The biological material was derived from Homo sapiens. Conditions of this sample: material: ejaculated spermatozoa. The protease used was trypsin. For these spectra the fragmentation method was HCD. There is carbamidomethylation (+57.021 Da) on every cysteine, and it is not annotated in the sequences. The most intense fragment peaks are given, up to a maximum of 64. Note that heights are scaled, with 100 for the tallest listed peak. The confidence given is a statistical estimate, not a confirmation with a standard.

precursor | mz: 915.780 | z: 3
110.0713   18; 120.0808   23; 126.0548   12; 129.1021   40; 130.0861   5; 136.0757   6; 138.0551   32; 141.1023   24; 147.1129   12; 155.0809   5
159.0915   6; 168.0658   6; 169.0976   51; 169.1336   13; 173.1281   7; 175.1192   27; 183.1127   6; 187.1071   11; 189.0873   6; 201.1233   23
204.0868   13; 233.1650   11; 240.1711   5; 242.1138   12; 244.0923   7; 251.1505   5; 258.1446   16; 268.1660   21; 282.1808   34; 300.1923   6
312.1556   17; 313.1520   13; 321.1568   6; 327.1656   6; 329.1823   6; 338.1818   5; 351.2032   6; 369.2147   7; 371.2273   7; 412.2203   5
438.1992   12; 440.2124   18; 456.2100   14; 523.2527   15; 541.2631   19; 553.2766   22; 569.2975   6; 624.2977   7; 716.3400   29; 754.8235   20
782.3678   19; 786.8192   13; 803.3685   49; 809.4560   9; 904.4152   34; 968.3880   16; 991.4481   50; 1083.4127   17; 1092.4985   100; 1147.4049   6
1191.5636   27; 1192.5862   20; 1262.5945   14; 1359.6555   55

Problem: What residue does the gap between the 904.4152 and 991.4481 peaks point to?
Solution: A residue mass of 87.0320, that of serine (S), matches the observed gap of 87.0329.

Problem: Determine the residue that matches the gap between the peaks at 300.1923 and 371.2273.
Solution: Observed 71.0350, residue mass 71.0371, matched to alanine (A).

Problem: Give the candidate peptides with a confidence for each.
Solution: ISVASEPVDQTTGTPAVTSTSYSQYR
Probability: 99%
Other possibilities: none

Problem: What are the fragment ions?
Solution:
175.1192 y1 +R
338.1818 y2 +Y
553.2766 y4 +SQ
716.3400 y5 +Y
803.3685 y6 +S
904.4152 y7 +T
991.4481 y8 +S
1092.4985 y9 +T
1191.5636 y10 +V
1262.5945 y11 +A
1359.6555 y12 +P
201.1233 b2 +IS
300.1923 b3 +V
371.2273 b4 +A
321.1568 y2-NH3
183.1127 b2-H2O
282.1808 b3-H2O
569.2975 b6-H2O
173.1281 a2
141.1023 internal PA-CO
169.0976 internal PA
187.1071 internal SV
189.0873 internal TS
244.0923 internal DQ
258.1446 internal SVA
268.1660 internal PAV
312.1556 internal PVD
327.1656 internal GTPA
369.2147 internal TPAV
440.2124 internal PVDQ
541.2631 internal PVDQT
136.0757 immonium Y